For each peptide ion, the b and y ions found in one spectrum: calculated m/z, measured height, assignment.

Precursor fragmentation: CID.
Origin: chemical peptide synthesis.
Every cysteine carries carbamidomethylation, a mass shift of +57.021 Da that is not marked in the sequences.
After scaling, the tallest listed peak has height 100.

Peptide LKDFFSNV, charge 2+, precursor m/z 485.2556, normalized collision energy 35
[232.129,20.0] = y2+
[242.186,45.3] = b2+
[319.161,60.0] = y3+
[357.213,6.7] = b3+
[426.716,22.7] = b7++
[466.230,54.7] = y4+
[504.282,49.3] = b4+
[613.298,6.7] = y5+
[651.350,100.0] = b5+
[728.325,66.7] = y6+
[738.382,33.3] = b6+
[852.425,46.7] = b7+
[856.420,13.3] = y7+

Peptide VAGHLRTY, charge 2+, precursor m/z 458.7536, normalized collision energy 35
[171.113,6.0] = b2+
[182.081,3.0] = y1+
[228.134,1.0] = b3+
[283.129,6.0] = y2+
[317.693,5.0] = b6++
[345.190,38.0] = y5++
[365.193,12.0] = b4+
[368.217,13.0] = b7++
[373.701,100.0] = y6++
[409.219,70.0] = y7++
[439.230,18.0] = y3+
[478.277,7.0] = b5+
[552.314,38.0] = y4+
[634.378,6.0] = b6+
[689.373,6.0] = y5+
[735.426,2.0] = b7+
[746.394,31.0] = y6+
[817.432,6.0] = y7+

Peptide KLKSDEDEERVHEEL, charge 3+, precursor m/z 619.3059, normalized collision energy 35
[242.186,4.9] = b2+
[370.281,2.4] = b3+
[390.187,9.8] = y3+
[391.711,4.9] = y6++
[456.233,19.5] = y7++
[457.313,2.4] = b4+
[520.754,17.1] = y8++
[527.246,24.4] = y4+
[572.340,9.8] = b5+
[578.267,9.8] = y9++
[642.789,19.5] = y10++
[665.336,17.1] = b11++
[700.302,4.9] = y11++
[701.383,4.9] = b6+
[733.865,100.0] = b12++
[743.818,36.6] = y12++
[782.416,4.9] = y6+
[798.387,83.0] = b13++
[807.866,78.1] = y13++
[816.410,14.6] = b7+
[862.908,24.4] = b14++
[864.408,92.7] = y14++
[945.452,9.8] = b8+

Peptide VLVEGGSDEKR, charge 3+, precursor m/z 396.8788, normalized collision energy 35
[213.160,13.0] = b2+
[312.228,2.0] = b3+
[374.683,3.0] = y7++
[439.204,10.0] = y8++
[488.738,100.0] = y9++
[545.280,6.0] = y10++

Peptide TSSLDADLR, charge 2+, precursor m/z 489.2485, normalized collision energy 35
[175.119,29.2] = y1+
[189.087,25.0] = b2+
[237.637,4.2] = y4++
[276.119,6.2] = b3+
[288.203,47.9] = y2+
[351.693,4.2] = y6++
[389.203,70.8] = b4+
[395.209,20.8] = y7++
[403.230,22.9] = y3+
[438.725,14.6] = y8++
[474.267,54.2] = y4+
[504.230,10.4] = b5+
[575.267,6.2] = b6+
[589.294,58.3] = y5+
[690.294,35.4] = b7+
[702.378,27.1] = y6+
[789.410,100.0] = y7+
[803.378,18.8] = b8+
[876.442,4.2] = y8+

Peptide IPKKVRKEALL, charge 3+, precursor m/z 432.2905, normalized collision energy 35
[132.102,2.0] = y1+
[211.144,2.0] = b2+
[414.769,1.0] = y7++
[478.816,4.0] = y8++
[525.843,13.0] = b9++
[542.864,25.0] = y9++
[573.361,1.0] = y5+
[582.385,27.0] = b10++
[591.390,100.0] = y10++

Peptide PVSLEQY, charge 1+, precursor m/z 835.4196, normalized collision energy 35
[284.160,8.0] = b3+
[310.140,7.0] = y2+
[397.245,12.0] = b4+
[439.182,7.0] = y3+
[526.287,73.0] = b5+
[552.266,4.0] = y4+
[639.298,18.0] = y5+
[654.346,100.0] = b6+
[738.367,2.0] = y6+

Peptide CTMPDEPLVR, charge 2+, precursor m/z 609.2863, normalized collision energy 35
[262.086,13.0] = b2+
[364.701,3.0] = y6++
[393.126,23.0] = b3+
[413.227,9.0] = y7++
[478.747,15.0] = y8++
[484.324,12.0] = y4+
[490.179,1.0] = b4+
[613.367,3.0] = y5+
[728.394,2.0] = y6+
[734.248,10.0] = b6+
[825.446,100.0] = y7+
[956.487,23.0] = y8+
[1043.454,5.0] = b9+